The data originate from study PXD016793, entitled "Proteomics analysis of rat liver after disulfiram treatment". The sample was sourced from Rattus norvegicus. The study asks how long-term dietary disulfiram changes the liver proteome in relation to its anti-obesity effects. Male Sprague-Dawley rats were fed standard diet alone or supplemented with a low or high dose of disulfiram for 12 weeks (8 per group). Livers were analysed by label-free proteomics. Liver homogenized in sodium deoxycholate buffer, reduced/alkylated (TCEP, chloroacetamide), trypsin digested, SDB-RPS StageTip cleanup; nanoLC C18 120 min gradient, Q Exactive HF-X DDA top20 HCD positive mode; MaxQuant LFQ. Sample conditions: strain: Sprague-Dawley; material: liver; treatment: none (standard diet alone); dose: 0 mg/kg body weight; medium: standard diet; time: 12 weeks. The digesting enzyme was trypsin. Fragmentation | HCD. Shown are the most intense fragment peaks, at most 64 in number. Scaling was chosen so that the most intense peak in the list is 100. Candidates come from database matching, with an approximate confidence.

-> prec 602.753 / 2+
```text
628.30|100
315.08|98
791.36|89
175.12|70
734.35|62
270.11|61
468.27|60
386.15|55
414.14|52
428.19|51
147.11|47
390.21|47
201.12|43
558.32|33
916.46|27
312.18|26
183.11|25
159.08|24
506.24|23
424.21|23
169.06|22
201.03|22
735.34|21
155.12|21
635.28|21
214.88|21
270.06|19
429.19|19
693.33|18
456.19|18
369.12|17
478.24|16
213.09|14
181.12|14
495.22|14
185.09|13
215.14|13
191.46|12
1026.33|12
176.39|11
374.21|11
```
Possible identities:
  C[Pyro-carbamidomethyl]GNVYC[Carbamidomethyl]GVHR | likely
Precursor neutral mass: 1203.491 Da
Explained peaks:
```text
628.30|100 "y5"
315.08|98 "b3"
791.36|89 "y6"
175.12|70 "y1"
734.35|62 "unassigned"
270.11|61 "unassigned"
468.27|60 "y4"
386.15|55 "a4"
414.14|52 "b4"
428.19|51 "unassigned"
147.11|47 "unassigned"
390.21|47 "unassigned"
201.12|43 "unassigned"
558.32|33 "unassigned"
916.46|27 "unassigned"
312.18|26 "y2"
183.11|25 "unassigned"
159.08|24 "unassigned"
506.24|23 "unassigned"
424.21|23 "unassigned"
169.06|22 "unassigned"
201.03|22 "b2"
735.34|21 "unassigned"
155.12|21 "unassigned"
635.28|21 "unassigned"
214.88|21 "unassigned"
270.06|19 "unassigned"
429.19|19 "unassigned"
693.33|18 "unassigned"
456.19|18 "unassigned"
369.12|17 "unassigned"
478.24|16 "unassigned"
213.09|14 "unassigned"
181.12|14 "unassigned"
495.22|14 "unassigned"
185.09|13 "unassigned"
215.14|13 "unassigned"
191.46|12 "unassigned"
1026.33|12 "unassigned"
176.39|11 "unassigned"
374.21|11 "unassigned"
```